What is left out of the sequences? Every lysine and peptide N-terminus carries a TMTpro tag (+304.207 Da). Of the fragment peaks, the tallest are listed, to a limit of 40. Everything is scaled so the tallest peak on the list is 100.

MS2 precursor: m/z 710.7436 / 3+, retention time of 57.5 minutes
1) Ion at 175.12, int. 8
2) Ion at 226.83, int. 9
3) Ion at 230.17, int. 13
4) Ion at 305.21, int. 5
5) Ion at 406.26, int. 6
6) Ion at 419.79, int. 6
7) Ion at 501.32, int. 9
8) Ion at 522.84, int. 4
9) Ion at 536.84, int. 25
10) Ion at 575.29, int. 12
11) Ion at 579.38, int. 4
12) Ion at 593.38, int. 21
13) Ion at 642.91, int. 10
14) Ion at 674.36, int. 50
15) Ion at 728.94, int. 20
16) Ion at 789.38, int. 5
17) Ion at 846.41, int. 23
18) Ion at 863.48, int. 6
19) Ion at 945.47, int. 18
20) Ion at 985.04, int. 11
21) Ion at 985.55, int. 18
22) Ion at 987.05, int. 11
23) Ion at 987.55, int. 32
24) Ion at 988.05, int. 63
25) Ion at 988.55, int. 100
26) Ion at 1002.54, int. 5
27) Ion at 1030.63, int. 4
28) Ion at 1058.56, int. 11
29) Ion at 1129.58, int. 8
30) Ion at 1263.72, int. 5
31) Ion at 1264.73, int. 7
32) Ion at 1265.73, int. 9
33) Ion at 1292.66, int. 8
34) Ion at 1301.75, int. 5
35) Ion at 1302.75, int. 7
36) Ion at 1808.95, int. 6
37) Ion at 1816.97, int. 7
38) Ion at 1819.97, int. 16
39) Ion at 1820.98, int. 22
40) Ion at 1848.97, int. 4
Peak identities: 175.12 -> y1 +R | 575.29 -> y6 | 674.36 -> y7 +V | 789.38 -> y8 +D | 846.41 -> y9 +G | 945.47 -> y10 +V | 1058.56 -> y11 +L | 1292.66 -> y13 +YA | 406.26 -> b1 +T | 419.79 -> b2^2 +K | 501.32 -> b3^2 +Y | 536.84 -> b4^2 +A | 593.38 -> b5^2 +L | 642.91 -> b6^2 +V | 728.94 -> b8^2 +GD | 305.21 -> intact tag
First choice: TKYALVGDVGGTNAR
Confidence: 0.99
Elemental formula: C81[13C]14H158N22[15N]4O28
Calculated monoisotopic mass: 2129.2090 Da
Precursor mass error: -0.0 ppm
Bonds covered: 10 of 14
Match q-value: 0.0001
Measured neutral mass: 2129.209 Da
Order not fixed by the main ion series: G10-A14

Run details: The proteins had been digested by trypsin. These spectra were measured on Orbitrap Fusion Lumos.